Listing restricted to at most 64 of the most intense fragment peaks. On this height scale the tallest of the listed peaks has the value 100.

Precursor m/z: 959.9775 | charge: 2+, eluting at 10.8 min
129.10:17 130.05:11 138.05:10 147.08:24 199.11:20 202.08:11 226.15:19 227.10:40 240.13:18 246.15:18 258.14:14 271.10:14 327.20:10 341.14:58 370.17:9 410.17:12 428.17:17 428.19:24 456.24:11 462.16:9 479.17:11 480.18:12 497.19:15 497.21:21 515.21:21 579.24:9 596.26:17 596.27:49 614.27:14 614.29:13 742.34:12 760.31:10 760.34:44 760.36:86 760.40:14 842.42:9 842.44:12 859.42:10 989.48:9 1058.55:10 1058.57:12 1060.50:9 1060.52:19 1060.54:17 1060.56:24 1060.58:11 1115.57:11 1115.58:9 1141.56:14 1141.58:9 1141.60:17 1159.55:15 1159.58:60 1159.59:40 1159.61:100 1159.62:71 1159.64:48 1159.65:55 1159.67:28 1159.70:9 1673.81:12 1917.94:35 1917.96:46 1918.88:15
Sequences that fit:
  TPKEKEEFAVPENSSVQ (99%)
Modifications: none
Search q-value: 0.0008
Neutral mass: 1917.940 Da
Interpreted peaks: {"760.34": "y7", "1159.59": "b10", "147.08": "y1", "199.11": "b2", "1060.52": "b9", "246.15": "y2", "742.34": "y7-H2O", "1673.81": "b15", "130.05": "y1-NH3", "456.24": "b4", "327.20": "b3", "859.42": "y8", "1141.58": "b10-H2O", "1060.50": "y10-NH3", "989.48": "b8", "842.42": "b7"}

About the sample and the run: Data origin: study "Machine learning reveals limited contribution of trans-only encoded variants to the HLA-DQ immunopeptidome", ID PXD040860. Species sampled: Homo sapiens. Sample details: run type: fraction series; strain: IHW09090; material: HLA-homozygous B lymphoblastoid cells; medium: RPMI with 15% fetal bovine serum and sodium pyruvate; extract: HLA-DQ-bound peptides (SPVL3 antibody affinity eluate); fraction: RP-HPLC fraction 18. The analysis was done without digesting the sample with a protease. MS instrument: TripleTOF 5600.